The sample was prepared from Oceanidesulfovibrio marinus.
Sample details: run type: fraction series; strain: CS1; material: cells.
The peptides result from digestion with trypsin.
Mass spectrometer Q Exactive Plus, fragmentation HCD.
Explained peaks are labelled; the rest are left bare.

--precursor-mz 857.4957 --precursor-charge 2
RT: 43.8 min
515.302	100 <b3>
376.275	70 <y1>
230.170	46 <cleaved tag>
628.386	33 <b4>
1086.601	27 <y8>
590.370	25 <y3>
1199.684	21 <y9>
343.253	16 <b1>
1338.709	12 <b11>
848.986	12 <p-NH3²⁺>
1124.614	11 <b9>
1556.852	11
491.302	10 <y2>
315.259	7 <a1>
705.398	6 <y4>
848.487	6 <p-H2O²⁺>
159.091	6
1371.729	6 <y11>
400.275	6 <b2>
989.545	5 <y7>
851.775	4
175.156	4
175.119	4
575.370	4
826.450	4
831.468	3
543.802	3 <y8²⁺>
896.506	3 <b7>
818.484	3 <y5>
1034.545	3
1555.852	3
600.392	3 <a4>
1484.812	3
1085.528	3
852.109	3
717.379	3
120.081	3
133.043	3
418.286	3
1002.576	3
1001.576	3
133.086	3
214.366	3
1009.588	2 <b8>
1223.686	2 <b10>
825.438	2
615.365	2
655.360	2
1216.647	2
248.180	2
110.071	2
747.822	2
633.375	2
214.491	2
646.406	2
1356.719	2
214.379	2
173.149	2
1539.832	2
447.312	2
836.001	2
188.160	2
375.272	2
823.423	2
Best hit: [TMT6plex]-LGDLPGNLDVDK[TMT6plex]
Match probability: 99%
Modified residues: a TMT 6/10/11-plex tag on the N-terminus and a TMT 6/10/11-plex tag on K12 | Elemental formula: C70[13C]8H130N16[15N]2O24 | Error: +3.1 ppm | Cleavages seen: 10 of 11 | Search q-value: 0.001 | Observed mass: 1712.977 Da | Order not fixed by the main ion series: G6-N7